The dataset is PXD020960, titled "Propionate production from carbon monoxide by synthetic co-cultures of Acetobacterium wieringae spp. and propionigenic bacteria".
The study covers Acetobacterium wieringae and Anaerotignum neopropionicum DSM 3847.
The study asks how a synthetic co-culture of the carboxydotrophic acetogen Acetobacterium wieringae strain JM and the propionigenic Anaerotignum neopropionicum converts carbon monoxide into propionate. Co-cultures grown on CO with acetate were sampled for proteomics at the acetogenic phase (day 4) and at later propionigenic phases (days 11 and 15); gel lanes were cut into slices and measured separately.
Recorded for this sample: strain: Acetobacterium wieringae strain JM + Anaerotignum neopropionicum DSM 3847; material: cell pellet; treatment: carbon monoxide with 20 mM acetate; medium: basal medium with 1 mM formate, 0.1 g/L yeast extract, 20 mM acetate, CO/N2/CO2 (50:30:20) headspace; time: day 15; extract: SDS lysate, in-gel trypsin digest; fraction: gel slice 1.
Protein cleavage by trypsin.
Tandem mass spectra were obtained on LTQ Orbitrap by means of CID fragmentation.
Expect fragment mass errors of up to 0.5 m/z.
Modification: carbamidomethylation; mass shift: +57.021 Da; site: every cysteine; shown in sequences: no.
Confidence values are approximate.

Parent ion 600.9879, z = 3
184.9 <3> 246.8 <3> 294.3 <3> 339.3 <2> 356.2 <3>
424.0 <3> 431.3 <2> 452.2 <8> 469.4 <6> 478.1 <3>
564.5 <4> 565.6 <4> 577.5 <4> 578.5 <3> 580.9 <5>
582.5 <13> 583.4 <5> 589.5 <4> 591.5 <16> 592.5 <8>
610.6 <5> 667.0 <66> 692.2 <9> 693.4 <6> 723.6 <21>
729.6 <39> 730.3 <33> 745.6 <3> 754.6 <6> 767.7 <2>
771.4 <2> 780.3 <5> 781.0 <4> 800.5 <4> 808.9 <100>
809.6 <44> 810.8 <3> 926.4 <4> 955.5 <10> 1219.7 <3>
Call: ALGNIIPAEELDRDFK - 90%
Elemental formula: C80H129N21O26; Precursor error: +0.1 ppm; Explained intensity: 50%; Source protein: Dihydroorotate dehydrogenase B (NAD(+)), catalytic subunit (preA, A0A136WDB8); Position in protein: 320-335; Neutral mass: 1799.942 Da; Stretches of unproven order: A1-L2, G3-N4, P7-D14, F15-K16
Fragment matches:
294.3 → y(2)
339.3 → b(4)-NH3
356.2 → b(4)
469.4 → b(5)
564.5 → b(6)-H2O
582.5 → b(6)
583.4 → b(6) iso1
667.0 → y(11)^2
723.6 → y(12)^2
745.6 → b(14)-H2O^2
754.6 → b(14)^2
808.9 → y(14)^2
1219.7 → y(10)